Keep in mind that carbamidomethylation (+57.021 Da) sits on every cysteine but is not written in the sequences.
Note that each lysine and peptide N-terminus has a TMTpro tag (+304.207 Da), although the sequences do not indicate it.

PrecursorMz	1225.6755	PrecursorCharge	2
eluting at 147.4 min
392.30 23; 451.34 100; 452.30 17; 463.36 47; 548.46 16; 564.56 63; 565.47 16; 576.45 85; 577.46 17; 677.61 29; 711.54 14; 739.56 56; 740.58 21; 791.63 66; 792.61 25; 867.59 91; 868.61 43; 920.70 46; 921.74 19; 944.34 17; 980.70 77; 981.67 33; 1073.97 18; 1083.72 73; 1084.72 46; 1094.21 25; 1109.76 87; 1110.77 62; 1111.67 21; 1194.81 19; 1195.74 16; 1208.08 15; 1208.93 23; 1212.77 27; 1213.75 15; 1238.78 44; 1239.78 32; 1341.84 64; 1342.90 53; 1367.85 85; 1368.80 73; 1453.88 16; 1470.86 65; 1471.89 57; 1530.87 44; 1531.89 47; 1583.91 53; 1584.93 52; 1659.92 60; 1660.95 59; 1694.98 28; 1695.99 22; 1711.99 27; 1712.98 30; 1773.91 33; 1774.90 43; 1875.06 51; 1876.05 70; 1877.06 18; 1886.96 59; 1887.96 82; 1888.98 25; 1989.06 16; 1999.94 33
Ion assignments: 392.30 = b1, 451.34 = y1, 452.30 = y1 M+1, 463.36 = b2, 548.46 = a3, 564.56 = y2, 565.47 = y2 M+1, 576.45 = b3, 577.46 = b3 M+1, 677.61 = y3, 711.54 = a4, 739.56 = b4, 740.58 = b4 M+1, 791.63 = y4, 792.61 = y4 M+1, 867.59 = b5, 868.61 = b5 M+1, 920.70 = y5, 921.74 = y5 M+1, 980.70 = b6, 981.67 = b6 M+1, 1083.72 = y6, 1084.72 = y6 M+1, 1109.76 = b7, 1110.77 = b7 M+1, 1194.81 = y7-H2O, 1212.77 = y7, 1213.75 = y7 M+1, 1238.78 = b8, 1239.78 = b8 M+1, 1341.84 = y8, 1342.90 = y8 M+1, 1367.85 = b9, 1368.80 = b9 M+1, 1453.88 = y9-NH3, 1470.86 = y9, 1471.89 = y9 M+1, 1530.87 = b10, 1531.89 = b10 M+1, 1583.91 = y10, 1584.93 = y10 M+1, 1659.92 = b11, 1660.95 = b11 M+1, 1694.98 = y11-NH3, 1695.99 = y11-NH3 M+1, 1711.99 = y11, 1712.98 = y11 M+1, 1773.91 = b12, 1774.90 = b12 M+1, 1875.06 = y12, 1876.05 = y12 M+1, 1886.96 = b13, 1887.96 = b13 M+1
Assignment: SAIYQLEEEYENLLK
Confidence in the match: 99%
Close rivals: none found
Elemental formula: C99[13C]14H178N20[15N]4O35
Error: +5.2 ppm
Explained intensity: 92%
Cleavages seen: 14 of 14
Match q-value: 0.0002
Protein match: Desmoplakin (DSP, P15924)
Protein positions: 246-260
Neutral mass: 2449.336 Da

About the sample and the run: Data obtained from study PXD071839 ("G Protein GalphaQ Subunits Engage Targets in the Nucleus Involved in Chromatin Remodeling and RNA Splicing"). Species: Homo sapiens. Biotin labeling (500 µM, 1 h), streptavidin pulldown, on-bead trypsin digestion, TMT10plex labeling, high-pH reversed-phase fractionation into 8 fractions; nano-LC C18 on Orbitrap Fusion with multinotch SPS-MS3; Proteome Discoverer 2.4. Sample details: strain: HEK293A; material: cells; extract: streptavidin pulldown of biotinylated proteins; multiplexed conditions: Galphaq(Q209L)-TurboID, Galphaq(wild type)-TurboID, TurboID-CaaX control. Proteolysis: trypsin. Fragment spectra were generated by CID and measured on Orbitrap Fusion. Expect fragment mass errors of up to 0.5 m/z.